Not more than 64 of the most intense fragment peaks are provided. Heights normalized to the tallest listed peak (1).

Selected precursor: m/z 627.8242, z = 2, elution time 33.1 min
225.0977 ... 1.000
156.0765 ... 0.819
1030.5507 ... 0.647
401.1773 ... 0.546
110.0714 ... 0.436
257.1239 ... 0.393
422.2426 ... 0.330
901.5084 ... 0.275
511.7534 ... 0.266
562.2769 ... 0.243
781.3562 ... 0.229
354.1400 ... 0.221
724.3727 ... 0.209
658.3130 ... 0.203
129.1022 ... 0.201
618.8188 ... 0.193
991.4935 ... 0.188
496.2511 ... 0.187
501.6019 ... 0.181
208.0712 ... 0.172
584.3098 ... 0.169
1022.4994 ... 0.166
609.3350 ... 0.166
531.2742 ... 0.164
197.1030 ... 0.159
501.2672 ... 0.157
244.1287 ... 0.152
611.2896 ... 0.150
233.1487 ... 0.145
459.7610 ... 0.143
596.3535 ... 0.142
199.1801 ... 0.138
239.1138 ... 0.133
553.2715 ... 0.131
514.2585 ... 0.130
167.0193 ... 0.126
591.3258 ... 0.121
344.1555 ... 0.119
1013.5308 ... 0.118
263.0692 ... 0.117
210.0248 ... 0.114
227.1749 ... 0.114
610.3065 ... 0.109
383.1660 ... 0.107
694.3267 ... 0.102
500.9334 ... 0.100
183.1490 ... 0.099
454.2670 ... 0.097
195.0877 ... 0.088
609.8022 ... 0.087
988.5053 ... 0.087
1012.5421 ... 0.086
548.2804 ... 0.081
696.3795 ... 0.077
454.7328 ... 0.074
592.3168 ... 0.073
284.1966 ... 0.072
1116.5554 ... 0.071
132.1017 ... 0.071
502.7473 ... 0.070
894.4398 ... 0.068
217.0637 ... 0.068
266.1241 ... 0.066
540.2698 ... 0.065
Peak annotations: 132.1017 y1, 233.1487 y2, 531.2742 y5, 901.5084 y8, 1030.5507 y9, 584.3098 y10++, 225.0977 b2, 354.1400 b3, 611.2896 b5, 724.3727 b6, 454.7328 b8++, 1022.4994 b9, 511.7534 b9++, 562.2769 b10++, 1012.5421 y9-H2O, 1013.5308 y9-NH3, 502.7473 b9-H2O++, 553.2715 b10-H2O++, 197.1030 a2, 696.3795 a6, 618.8188 precursor-H2O++, 110.0714 imm. H
Top hit: SHETRLPSNTL
Conf.: 99%
Elemental formula: C52H87N17O19
Precursor mass error: -2.0 ppm
Share of listed intensity explained: 43%
Protein: DNA-dependent protein kinase catalytic subunit (PRKDC, P78527)
Location: 2526-2536
Neutral mass: 1253.634 Da
Order taken from the database: T4-R5, P7-S8

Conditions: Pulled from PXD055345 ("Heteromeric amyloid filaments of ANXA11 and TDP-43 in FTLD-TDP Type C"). The material is from Homo sapiens. Conditions of this sample: material: prefrontal cortex, sarkosyl-insoluble filament extract; clinical group: FTLD-TDP type C; extract: sarkosyl-insoluble, chymotrypsin digest; fraction: 1. Digestion was done with chymotrypsin. The instrument in this experiment was Q Exactive Plus; ions were fragmented by HCD.